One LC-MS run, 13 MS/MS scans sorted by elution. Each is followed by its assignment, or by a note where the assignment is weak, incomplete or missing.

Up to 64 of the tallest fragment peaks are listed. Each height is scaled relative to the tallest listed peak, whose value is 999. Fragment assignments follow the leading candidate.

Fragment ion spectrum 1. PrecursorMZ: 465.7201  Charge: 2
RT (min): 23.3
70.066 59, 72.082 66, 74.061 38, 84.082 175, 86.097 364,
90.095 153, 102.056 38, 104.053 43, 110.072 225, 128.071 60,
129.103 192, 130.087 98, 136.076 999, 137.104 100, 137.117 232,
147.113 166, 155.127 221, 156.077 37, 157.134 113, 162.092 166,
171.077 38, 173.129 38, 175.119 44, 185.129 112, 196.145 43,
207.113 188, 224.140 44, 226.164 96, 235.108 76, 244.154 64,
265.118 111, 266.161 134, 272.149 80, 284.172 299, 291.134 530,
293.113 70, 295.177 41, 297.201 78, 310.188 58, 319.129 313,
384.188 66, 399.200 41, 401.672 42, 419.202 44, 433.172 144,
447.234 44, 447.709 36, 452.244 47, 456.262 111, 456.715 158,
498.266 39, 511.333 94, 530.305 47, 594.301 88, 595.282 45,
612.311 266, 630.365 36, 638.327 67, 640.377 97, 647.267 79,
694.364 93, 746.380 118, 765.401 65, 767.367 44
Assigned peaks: nothing assigned
Leading candidate: unidentified
Precursor neutral mass: 929.426 Da

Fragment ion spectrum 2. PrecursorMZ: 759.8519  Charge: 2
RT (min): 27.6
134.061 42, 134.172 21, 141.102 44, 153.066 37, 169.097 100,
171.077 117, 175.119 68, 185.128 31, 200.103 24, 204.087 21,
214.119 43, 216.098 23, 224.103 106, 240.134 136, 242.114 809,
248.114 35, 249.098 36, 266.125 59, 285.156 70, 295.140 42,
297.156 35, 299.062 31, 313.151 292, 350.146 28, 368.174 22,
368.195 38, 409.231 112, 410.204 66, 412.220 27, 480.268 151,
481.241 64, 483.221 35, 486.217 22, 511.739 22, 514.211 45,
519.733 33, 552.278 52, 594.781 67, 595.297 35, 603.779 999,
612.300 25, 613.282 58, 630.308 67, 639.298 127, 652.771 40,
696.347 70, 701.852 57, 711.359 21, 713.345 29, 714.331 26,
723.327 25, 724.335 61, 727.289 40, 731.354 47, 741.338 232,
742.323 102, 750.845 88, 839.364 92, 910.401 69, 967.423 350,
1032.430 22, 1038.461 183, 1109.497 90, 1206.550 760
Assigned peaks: {"141.102": "internal AP-CO", "153.066": "b2-H2O+", "169.097": "internal AP", "171.077": "b2+", "175.119": "y1+", "200.103": "internal GAA", "214.119": "a3+", "224.103": "b3-H2O+", "240.134": "internal AAP", "242.114": "b3+", "285.156": "a4+", "295.140": "b4-H2O+", "297.156": "internal GAAP", "313.151": "b4+", "368.195": "internal PAAGA", "409.231": "y3+", "410.204": "b5+", "480.268": "y4+", "481.241": "b6+", "483.221": "internal PAAGAD", "519.733": "y10++", "552.278": "b7+", "595.297": "y5+", "603.779": "y12++", "639.298": "y13++", "724.335": "y6+", "750.845": "prec-H2O++", "839.364": "y7+", "910.401": "y8+", "967.423": "y9+", "1038.461": "y10+", "1109.497": "y11+", "1206.550": "y12+"}
Leading candidate: (ac)-AGAAPAAGADEDAPHR (0.85)
Chemical formula: C62H95N21O24
Precursor neutral mass: 1517.689 Da

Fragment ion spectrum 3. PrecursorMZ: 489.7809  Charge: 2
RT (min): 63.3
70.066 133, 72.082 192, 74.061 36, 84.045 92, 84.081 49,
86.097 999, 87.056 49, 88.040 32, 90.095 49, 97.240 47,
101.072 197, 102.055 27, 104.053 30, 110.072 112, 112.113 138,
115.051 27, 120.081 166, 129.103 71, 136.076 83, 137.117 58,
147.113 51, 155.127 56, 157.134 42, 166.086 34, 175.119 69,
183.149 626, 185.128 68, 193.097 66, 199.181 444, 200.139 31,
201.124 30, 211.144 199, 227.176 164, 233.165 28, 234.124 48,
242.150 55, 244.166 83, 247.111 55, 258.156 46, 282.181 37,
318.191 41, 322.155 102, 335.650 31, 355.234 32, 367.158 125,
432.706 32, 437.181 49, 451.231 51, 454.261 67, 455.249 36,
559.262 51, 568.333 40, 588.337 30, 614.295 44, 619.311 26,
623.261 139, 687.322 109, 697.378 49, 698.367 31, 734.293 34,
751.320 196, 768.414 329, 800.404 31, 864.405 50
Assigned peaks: {"70.066": "imm(P)", "84.045": "imm(E-H2O)", "86.097": "imm(L/I)", "102.055": "imm(E)", "110.072": "imm(H)", "136.076": "imm(Y)", "137.117": "y1-H2O+", "155.127": "y1+", "157.134": "a2+", "185.128": "b2+", "282.181": "b3+", "455.249": "y3+", "568.333": "y4+", "697.378": "y5+"}
Leading candidate: IAPELYHK(+8) (0.50)
Precursor neutral mass: 977.547 Da

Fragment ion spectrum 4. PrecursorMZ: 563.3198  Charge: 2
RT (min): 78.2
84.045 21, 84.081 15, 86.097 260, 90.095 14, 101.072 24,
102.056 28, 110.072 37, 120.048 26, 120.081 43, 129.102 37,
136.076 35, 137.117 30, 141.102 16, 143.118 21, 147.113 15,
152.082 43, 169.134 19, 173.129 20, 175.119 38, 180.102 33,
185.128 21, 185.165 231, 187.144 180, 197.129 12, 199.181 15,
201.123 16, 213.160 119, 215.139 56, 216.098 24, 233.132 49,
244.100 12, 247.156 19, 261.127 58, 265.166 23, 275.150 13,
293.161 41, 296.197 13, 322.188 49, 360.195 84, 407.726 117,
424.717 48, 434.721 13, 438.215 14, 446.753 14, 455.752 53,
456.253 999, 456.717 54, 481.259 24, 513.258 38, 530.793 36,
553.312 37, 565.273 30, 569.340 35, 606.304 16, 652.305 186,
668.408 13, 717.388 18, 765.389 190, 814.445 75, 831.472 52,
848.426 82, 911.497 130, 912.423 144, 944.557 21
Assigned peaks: {"86.097": "imm(L/I)", "120.081": "imm(F)", "173.129": "internal IS-CO", "185.128": "y1+", "187.144": "a2+", "197.129": "b2-H2O+", "201.123": "internal IS", "215.139": "b2+", "407.726": "y7++", "456.253": "y8++", "717.388": "y6+", "814.445": "y7+", "911.497": "y8+"}
Leading candidate: TIPPANFISR(+10) (0.55)
Precursor neutral mass: 1124.625 Da

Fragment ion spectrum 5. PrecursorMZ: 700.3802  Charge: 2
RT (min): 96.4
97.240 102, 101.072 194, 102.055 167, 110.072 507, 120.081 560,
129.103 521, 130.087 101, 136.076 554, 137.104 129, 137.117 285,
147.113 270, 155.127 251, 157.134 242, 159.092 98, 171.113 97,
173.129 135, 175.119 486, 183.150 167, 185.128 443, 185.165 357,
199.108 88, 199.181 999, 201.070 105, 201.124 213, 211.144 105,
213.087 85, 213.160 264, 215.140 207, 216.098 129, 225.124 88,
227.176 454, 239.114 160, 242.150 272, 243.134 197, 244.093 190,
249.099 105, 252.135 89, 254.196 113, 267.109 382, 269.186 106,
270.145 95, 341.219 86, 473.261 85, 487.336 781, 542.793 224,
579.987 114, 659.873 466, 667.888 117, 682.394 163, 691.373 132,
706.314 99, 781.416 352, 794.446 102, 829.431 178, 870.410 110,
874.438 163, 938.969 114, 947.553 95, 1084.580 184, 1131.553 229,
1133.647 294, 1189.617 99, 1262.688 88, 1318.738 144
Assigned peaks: {"102.055": "imm(E)", "110.072": "imm(H)", "120.081": "imm(F)", "136.076": "imm(Y)", "137.117": "y1-H2O+", "155.127": "y1+", "239.114": "a2+", "249.099": "b2-H2O+", "254.196": "y2+", "267.109": "b2+", "691.373": "prec-H2O++", "870.410": "b8+", "947.553": "y8+", "1133.647": "y10+", "1262.688": "y11+"}
Leading candidate: HESVFGVNLYVK(+8) (0.70)
Precursor neutral mass: 1398.746 Da

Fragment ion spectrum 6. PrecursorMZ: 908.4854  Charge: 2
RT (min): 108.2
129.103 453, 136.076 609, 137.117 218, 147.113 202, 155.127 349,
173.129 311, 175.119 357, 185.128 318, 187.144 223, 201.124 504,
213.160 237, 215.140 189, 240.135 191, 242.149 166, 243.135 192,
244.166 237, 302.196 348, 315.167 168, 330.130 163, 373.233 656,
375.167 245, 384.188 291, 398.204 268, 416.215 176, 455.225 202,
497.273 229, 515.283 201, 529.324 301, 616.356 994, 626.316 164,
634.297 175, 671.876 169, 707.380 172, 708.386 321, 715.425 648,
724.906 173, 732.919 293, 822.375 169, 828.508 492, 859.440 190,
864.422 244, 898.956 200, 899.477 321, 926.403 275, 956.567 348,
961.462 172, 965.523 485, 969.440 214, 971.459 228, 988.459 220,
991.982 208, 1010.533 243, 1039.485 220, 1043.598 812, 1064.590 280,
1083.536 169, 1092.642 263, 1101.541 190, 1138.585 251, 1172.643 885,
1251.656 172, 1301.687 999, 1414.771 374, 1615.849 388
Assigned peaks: {"137.117": "y1-H2O+", "155.127": "y1+", "173.129": "a2+", "201.124": "b2+", "213.160": "internal LV", "215.140": "internal LE-CO", "240.135": "b3-H2O+", "242.149": "internal QL", "243.135": "internal LE", "302.196": "y2+", "315.167": "b4+", "373.233": "y3+", "384.188": "b5-H2O+", "497.273": "b6-H2O+", "515.283": "b6+", "529.324": "y5+", "616.356": "y6+", "626.316": "b7-H2O+", "715.425": "y7+", "828.508": "y8+", "899.477": "prec-H2O++", "956.567": "y9+", "988.459": "b10+", "1043.598": "y10+", "1083.536": "b11-H2O+", "1101.541": "b11+", "1172.643": "y11+", "1301.687": "y12+", "1414.771": "y13+", "1615.849": "y16+"}
Leading candidate: VTGGSLEESQLVSGVAFK(+8) (0.99)
Chemical formula: C73[13C]6H130N18[15N]2O28
Precursor neutral mass: 1814.956 Da

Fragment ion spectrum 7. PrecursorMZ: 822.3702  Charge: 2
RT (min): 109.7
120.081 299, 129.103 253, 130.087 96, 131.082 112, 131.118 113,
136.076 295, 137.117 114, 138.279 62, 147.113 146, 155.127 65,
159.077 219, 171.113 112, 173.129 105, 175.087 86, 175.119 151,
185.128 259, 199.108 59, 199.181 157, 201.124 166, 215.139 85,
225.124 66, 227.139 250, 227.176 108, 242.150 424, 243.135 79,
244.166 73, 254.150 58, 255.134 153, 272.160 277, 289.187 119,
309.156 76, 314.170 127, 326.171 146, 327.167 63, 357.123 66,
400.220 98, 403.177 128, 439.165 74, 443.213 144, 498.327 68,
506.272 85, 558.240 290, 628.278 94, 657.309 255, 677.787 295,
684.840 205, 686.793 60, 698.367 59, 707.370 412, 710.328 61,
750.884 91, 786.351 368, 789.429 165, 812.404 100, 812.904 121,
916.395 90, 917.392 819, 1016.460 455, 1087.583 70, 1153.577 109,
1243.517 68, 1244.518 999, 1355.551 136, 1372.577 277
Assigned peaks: {"131.082": "a2+", "159.077": "b2+", "185.128": "y1+", "242.150": "internal LQ", "244.166": "a3+", "254.150": "b3-H2O+", "272.160": "b3+", "314.170": "y2+", "357.123": "internal QC(nem)", "400.220": "b4+", "443.213": "y3+", "558.240": "y4+", "628.278": "b5+", "657.309": "y5+", "677.787": "y10-H2O++", "686.793": "y10++", "786.351": "y6+", "917.392": "y7+", "1016.460": "y8+", "1244.518": "y9+", "1355.551": "y10-NH3+", "1372.577": "y10+"}
Leading candidate: SALQC(nem)VMEVDEER(+10) (0.99)
Chemical formula: C60[13C]6H108N14[15N]4O26S2
Precursor neutral mass: 1642.726 Da

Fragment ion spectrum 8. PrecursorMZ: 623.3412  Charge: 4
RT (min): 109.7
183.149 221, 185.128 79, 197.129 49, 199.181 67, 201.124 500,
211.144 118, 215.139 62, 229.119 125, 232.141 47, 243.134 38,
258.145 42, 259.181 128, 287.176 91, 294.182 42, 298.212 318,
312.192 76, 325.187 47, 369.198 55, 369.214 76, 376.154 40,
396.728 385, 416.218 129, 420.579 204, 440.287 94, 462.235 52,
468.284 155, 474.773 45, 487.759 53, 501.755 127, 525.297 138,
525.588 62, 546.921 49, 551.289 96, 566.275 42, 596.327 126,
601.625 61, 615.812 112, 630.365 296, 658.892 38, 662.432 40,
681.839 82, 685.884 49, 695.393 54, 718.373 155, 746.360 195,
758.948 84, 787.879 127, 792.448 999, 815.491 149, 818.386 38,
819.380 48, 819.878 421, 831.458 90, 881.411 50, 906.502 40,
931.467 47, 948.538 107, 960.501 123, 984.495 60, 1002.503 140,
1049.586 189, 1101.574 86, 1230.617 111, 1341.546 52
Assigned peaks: {"183.149": "internal PI-CO", "185.128": "internal LA", "197.129": "internal VP", "201.124": "internal VE-CO", "211.144": "internal PI", "215.139": "internal IT", "229.119": "internal VE", "232.141": "y2+", "258.145": "b2+", "294.182": "internal PIT-H2O", "312.192": "internal PIT", "325.187": "internal PVQ", "369.198": "y3+", "369.214": "internal PITG", "396.728": "y7++", "420.579": "y12+++", "468.284": "internal PITGV", "474.773": "y9++", "501.755": "b8++", "525.297": "y10++", "551.289": "b9++", "596.327": "y5+", "615.812": "b10++", "630.365": "y12++", "685.884": "y13-H2O++", "695.393": "y6+", "792.448": "y7+", "818.386": "b6+", "931.467": "b7+", "948.538": "y9+", "984.495": "b8-H2O+", "1002.503": "b8+", "1049.586": "y10+", "1101.574": "b9+", "1230.617": "b10+"}
Leading candidate: EKHEFFLAVEPITGVPVQVHGR via the M+1 peak (0.99)
Chemical formula: C115H177N31O31
Precursor neutral mass: 2489.336 Da (M+1 peak)

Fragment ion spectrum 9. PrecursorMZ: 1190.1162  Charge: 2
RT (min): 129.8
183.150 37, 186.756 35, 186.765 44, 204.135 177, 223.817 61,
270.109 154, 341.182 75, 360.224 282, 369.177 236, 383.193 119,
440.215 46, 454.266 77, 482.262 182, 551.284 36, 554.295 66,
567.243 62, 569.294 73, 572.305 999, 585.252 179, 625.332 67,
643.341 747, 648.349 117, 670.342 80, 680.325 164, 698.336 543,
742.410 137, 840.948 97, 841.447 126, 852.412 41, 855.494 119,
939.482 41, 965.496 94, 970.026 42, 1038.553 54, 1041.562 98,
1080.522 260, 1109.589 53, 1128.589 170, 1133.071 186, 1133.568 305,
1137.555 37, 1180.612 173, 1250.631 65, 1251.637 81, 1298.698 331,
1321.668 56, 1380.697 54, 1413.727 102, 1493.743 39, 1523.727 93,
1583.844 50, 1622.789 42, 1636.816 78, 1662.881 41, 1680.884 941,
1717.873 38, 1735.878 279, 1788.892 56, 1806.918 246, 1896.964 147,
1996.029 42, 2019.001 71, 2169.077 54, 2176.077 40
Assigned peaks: {"183.150": "a2+", "204.135": "y2+", "270.109": "internal PGD", "360.224": "y4+", "369.177": "internal PGDV", "383.193": "b4+", "440.215": "internal PGLDG", "454.266": "a5+", "482.262": "b5+", "551.284": "b6-H2O+", "554.295": "y6-H2O+", "569.294": "b6+", "572.305": "y6+", "585.252": "internal PGDVSE", "625.332": "y7-H2O+", "643.341": "y7+", "670.342": "a7+", "680.325": "b7-H2O+", "698.336": "b7+", "742.410": "y8+", "840.948": "y18++", "841.447": "y18++ isotope", "852.412": "b9+", "855.494": "y9+", "965.496": "b10+", "1041.562": "y11+", "1080.522": "b11+", "1128.589": "y12+", "1133.071": "y24++", "1133.568": "y24++ isotope", "1137.555": "b12+", "1180.612": "prec-H2O++", "1250.631": "b13+", "1251.637": "b13+ isotope", "1298.698": "y14+", "1413.727": "y15+", "1523.727": "b16+", "1583.844": "y17+", "1636.816": "b17+", "1662.881": "y18-H2O+", "1680.884": "y18+", "1717.873": "b18-H2O+", "1735.878": "b18+", "1788.892": "b19-H2O+", "1806.918": "b19+", "1896.964": "y20+", "1996.029": "y21+", "2019.001": "b21+"}
Leading candidate: IPGDVSEPGLDGLSGELVAPDGVGK via the M+1 peak (0.99)
Chemical formula: C103H168N26O38
Precursor neutral mass: 2378.218 Da (M+1 peak)

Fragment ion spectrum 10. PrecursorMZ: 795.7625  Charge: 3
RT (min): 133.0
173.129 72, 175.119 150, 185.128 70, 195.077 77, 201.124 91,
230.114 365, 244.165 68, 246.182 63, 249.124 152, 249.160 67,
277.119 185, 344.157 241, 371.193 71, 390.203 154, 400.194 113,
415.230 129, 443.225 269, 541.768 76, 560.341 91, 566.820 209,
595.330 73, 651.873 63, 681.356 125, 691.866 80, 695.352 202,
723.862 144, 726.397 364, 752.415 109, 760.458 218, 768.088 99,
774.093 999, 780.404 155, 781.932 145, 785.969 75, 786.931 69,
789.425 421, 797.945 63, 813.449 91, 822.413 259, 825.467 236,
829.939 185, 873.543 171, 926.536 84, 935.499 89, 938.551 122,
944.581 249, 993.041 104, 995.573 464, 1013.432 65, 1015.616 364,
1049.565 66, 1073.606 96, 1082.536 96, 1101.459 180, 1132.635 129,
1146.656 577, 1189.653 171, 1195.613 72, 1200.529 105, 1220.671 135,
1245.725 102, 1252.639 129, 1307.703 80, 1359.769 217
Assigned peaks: {"175.119": "y1+", "400.194": "b3+", "541.768": "b9++", "566.820": "y9++", "595.330": "y10++", "651.873": "y11++", "695.352": "b12++", "723.862": "b13++", "726.397": "y5+", "752.415": "y19+++", "774.093": "prec-CH4SO+++", "780.404": "b14++", "781.932": "y13++", "789.425": "prec-H2O+++", "822.413": "b7+", "825.467": "y6+", "829.939": "b15++", "935.499": "b8+", "938.551": "y7+", "993.041": "y17++", "995.573": "y8+", "1082.536": "b9+", "1132.635": "y9+", "1189.653": "y10+", "1195.613": "b10+", "1252.639": "b11+"}
Leading candidate: ERNPPIDLM(ox)IGHGIVPIC(nem)IR via the M+1 peak (0.99)
Chemical formula: C105H174N30O29S2
Precursor neutral mass: 2384.266 Da (M+1 peak)

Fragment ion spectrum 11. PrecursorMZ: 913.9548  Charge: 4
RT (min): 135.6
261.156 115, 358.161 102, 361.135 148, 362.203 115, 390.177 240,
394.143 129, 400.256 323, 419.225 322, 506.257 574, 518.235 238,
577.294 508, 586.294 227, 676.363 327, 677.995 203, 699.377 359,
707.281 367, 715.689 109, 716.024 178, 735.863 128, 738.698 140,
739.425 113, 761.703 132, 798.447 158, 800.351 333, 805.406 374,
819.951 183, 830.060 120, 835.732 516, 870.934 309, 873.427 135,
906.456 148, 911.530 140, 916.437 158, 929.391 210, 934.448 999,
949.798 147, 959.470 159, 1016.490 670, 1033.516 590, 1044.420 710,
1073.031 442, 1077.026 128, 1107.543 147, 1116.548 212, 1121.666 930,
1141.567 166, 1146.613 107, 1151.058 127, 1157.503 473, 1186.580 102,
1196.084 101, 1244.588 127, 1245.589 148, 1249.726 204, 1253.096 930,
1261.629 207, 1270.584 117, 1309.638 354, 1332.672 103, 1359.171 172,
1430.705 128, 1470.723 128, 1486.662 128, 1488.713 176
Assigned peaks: {"261.156": "y2+", "358.161": "internal VEE", "361.135": "internal SSAD", "362.203": "y3+", "419.225": "y4+", "506.257": "y5+", "577.294": "y6+", "676.363": "y7+", "677.995": "b17+++", "715.689": "b18+++", "716.024": "b18+++ isotope", "805.406": "y8+", "835.732": "b22+++", "873.427": "b23+++", "906.456": "b24+++", "916.437": "y9-H2O+", "934.448": "y9+", "959.470": "b16++", "1016.490": "b17++", "1033.516": "y10+", "1073.031": "b18++", "1107.543": "b19-H2O++", "1116.548": "b19++", "1151.058": "b20-H2O++", "1186.580": "b21-H2O++", "1253.096": "b22++", "1261.629": "y12+", "1309.638": "b23++", "1332.672": "b11+", "1359.171": "b24++", "1488.713": "y15-H2O+"}
Leading candidate: TLHC(nem)RPIASLDHFTAENLSSADLVEEVASGTNK via the M+2 peak (0.99)
Chemical formula: C156H248N44O55S
Precursor neutral mass: 3651.790 Da (M+2 peak)

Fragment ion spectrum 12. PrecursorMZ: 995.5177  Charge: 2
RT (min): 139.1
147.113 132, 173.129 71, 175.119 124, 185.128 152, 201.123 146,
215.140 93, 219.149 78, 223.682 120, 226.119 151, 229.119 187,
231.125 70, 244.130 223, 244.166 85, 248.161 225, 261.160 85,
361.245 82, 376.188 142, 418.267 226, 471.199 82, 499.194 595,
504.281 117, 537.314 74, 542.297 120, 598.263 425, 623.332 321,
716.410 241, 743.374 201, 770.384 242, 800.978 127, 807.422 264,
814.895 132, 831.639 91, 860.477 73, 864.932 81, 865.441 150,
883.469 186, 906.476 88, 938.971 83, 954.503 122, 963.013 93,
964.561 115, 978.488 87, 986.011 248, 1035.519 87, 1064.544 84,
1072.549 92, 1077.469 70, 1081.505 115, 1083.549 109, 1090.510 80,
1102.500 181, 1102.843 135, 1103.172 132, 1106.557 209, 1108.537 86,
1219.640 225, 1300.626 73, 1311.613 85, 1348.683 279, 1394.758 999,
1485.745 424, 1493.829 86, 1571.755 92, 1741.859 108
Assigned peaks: {"147.113": "y1+", "185.128": "internal LA", "215.140": "internal LT", "244.130": "internal DK", "248.161": "y2+", "261.160": "b2+", "361.245": "y3+", "376.188": "b3+", "418.267": "y4+", "504.281": "b4+", "623.332": "b5-H2O+", "743.374": "y12++", "770.384": "b6+", "807.422": "y13++", "814.895": "b13++", "864.932": "y14++", "865.441": "y14++ isotope", "883.469": "b7+", "906.476": "y7+", "954.503": "b8+", "986.011": "prec-H2O++", "1035.519": "y8+", "1083.549": "b9+", "1106.557": "y9+", "1219.640": "y10+", "1311.613": "b10+", "1348.683": "y11+", "1485.745": "y12+", "1571.755": "b12+", "1741.859": "b14+"}
Leading candidate: LFDKHELAEC(nem)FLGLTK via the M+1 peak (0.99)
Chemical formula: C92H141N21O26S
Precursor neutral mass: 1989.021 Da (M+1 peak)

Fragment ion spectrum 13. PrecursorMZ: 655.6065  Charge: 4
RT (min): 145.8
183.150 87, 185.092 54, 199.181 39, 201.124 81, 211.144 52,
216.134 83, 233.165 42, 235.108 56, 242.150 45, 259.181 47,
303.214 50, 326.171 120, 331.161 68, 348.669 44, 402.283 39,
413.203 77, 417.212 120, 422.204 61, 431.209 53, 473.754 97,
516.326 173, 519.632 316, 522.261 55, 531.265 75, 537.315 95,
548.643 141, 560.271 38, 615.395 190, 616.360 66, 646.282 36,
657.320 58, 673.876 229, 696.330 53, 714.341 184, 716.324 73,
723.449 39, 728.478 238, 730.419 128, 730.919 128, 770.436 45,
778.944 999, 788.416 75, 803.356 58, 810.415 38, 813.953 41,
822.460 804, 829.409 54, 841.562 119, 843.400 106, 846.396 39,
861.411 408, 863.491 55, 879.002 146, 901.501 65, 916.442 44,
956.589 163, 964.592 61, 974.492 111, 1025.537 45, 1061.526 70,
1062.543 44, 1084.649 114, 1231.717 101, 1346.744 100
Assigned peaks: {"183.150": "internal PL-CO", "185.092": "internal SP", "201.124": "internal IS", "211.144": "internal PL", "216.134": "b2+", "303.214": "y2+", "326.171": "internal PLD", "331.161": "b3+", "348.669": "b8-H2O++", "402.283": "y3+", "413.203": "internal SPLD", "422.204": "b9-H2O++", "431.209": "b9++", "516.326": "y4+", "519.632": "y13+++", "522.261": "b11-H2O++", "531.265": "b11++", "548.643": "y14+++", "615.395": "y5+", "616.360": "y10++", "657.320": "b7+", "673.876": "y11++", "696.330": "b8-H2O+", "714.341": "b8+", "716.324": "internal PLDFQD", "728.478": "y6+", "730.419": "y12++", "730.919": "y12++ isotope", "770.436": "y13-NH3++", "778.944": "y13++", "813.953": "y14-NH3++", "822.460": "y14++", "841.562": "y7+", "843.400": "b9-H2O+", "861.411": "b9+", "879.002": "y15++", "956.589": "y8+", "974.492": "b10+", "1061.526": "b11+", "1084.649": "y9+", "1231.717": "y10+", "1346.744": "y11+"}
Leading candidate: SKDPAGTGFISPLDFQDIIVNVKR via the M+2 peak (0.99)
Chemical formula: C118H189N31O36
Precursor neutral mass: 2618.397 Da (M+2 peak)

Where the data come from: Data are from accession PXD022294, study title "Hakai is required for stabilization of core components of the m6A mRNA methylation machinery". Taxonomy: Drosophila melanogaster. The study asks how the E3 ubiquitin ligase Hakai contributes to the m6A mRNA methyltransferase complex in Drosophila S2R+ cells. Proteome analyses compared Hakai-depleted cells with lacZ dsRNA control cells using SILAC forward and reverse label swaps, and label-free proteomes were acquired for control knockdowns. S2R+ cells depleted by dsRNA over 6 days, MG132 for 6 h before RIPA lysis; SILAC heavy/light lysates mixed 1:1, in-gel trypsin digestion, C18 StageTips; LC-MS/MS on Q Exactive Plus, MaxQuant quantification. Protease used: trypsin. Measured on Q Exactive Plus (HCD).